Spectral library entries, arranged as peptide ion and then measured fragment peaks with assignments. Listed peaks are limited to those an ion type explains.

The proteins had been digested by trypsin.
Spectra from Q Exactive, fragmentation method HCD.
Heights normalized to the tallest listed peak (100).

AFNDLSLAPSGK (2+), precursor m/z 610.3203
(388.219 100) <y4>
(191.118 85) <a2>
(120.081 66) <imm(F)>
(659.372 64) <y7>
(86.097 51) <imm(L/I)>
(219.113 36) <b2>
(1001.526 35) <y10>
(459.256 34) <y5>
(772.456 27) <y8>
(572.342 21) <y6>
(129.102 18) <y1-18>
(448.182 18) <b4>
(887.482 16) <y9>
(230.078 14) <ND internal>
(87.056 11) <imm(N)>
(370.210 10) <y4-18>
(377.146 10) <FND internal>
(147.113 9) <y1>
(204.134 9) <y2>
(343.161 8) <NDL internal>
(201.124 8) <LS internal>
(291.167 7) <y3>
(262.119 7) <FN internal>
(173.129 5) <LS-28 internal>
(441.244 5) <y5-18>
(333.155 5) <b3>
(130.086 4) <y1-17>
(984.491 4) <y10-17>
(186.124 4) <y2-18>
(630.289 4) <b6-18>
Estimated probability: 0.99

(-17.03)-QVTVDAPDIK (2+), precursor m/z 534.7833
(86.097 100) <imm(L/I)>
(658.341 97) <y6>
(543.314 35) <y5>
(472.277 34) <y4>
(312.155 33) <b3>
(260.197 32) <y2>
(74.061 31) <imm(T)>
(129.102 25) <y1-18>
(147.113 23) <y1>
(757.409 17) <y7>
(183.113 15) <a2>
(101.072 13) <imm(Q)>
(294.146 12) <b3-18>
(393.212 12) <b4-18>
(316.150 11) <TVD internal>
(84.082 11) <imm(K-17)>
(84.045 10) <a1>
(130.086 10) <y1-17>
(525.308 8) <y5-18>
(326.171 7) <PDI internal>
(858.455 6) <y8>
(211.108 6) <b2>
(399.151 5) <DAPD internal>
Estimated probability: 0.99

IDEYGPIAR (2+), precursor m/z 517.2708
(86.097 100) <imm(L/I)>
(513.314 35) <y5>
(229.118 34) <b2>
(920.448 27) <y8>
(805.420 24) <y7>
(676.378 24) <y6>
(201.123 22) <a2>
(358.162 12) <b3>
(456.294 10) <y4>
(136.076 8) <imm(Y)>
(175.119 7) <y1>
(246.156 6) <y2>
(193.097 6) <YG-28 internal>
(245.077 5) <DE internal>
(221.092 4) <YG internal>
(102.055 4) <imm(E)>
(787.409 3) <y7-18>
(157.134 3) <IA-28 internal>
(228.650 3) <y4^2>
(217.082 2) <DE-28 internal>
(185.129 2) <IA internal>
(257.160 2) <y5^2>
(84.045 2) <imm(E-18)>
Estimated probability: 0.99

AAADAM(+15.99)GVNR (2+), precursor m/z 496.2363
(143.082 100) <b2>
(115.087 67) <a2>
(175.119 62) <y1>
(445.251 34) <y4>
(214.119 29) <b3>
(778.351 29) <y7>
(72.082 28) <imm(V)>
(663.326 26) <y6>
(849.391 24) <y8>
(592.286 23) <y5>
(258.109 13) <AAD internal>
(714.352 12) <y7-64>
(289.161 12) <y2>
(332.166 11) <y6^2>
(425.200 11) <y8^2>
(329.146 10) <b4>
(599.327 10) <y6-64>
(785.390 10) <y8-64>
Estimated probability: 0.99